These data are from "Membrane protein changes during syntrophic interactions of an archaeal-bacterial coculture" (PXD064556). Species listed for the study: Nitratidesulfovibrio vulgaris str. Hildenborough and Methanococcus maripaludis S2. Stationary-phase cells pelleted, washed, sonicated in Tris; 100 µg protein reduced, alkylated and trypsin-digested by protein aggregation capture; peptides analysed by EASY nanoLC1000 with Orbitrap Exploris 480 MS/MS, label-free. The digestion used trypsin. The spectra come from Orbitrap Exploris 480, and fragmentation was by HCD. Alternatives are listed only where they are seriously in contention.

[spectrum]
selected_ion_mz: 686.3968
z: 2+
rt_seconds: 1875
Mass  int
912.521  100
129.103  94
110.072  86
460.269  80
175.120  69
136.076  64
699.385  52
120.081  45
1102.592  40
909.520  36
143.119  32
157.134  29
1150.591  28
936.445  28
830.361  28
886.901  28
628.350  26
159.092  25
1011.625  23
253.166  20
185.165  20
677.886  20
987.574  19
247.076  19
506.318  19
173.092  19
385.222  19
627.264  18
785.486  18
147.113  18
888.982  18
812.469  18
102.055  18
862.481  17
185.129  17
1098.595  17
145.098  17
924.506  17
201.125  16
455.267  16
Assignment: IRDILVSDWVR [confident, 99%]
Modified residues: none; Theoretical neutral mass: 1370.7670 Da; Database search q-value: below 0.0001; Protein match: 6-phosphofructo-2-kinase/fructose-2, 6-biphosphatase (DVU_3147, Q726G1); Position in protein: 215-225; Residues the ladder does not order: I1-R2, I4-D8
Peaks accounted for: 159.092: immonium W, 175.120: y1, 253.166: b2-17, 385.222: b3, 460.269: y3, 677.886: precursor-17(2+), 912.521: b8, 987.574: y8, 1098.595: b9, 1102.592: y9
Probable co-eluting peptide: NPAASRPDLLDPLAGEPGLR (3+), giving 699.385: y7, 812.469: y8, 909.520: y9, 1150.591: b11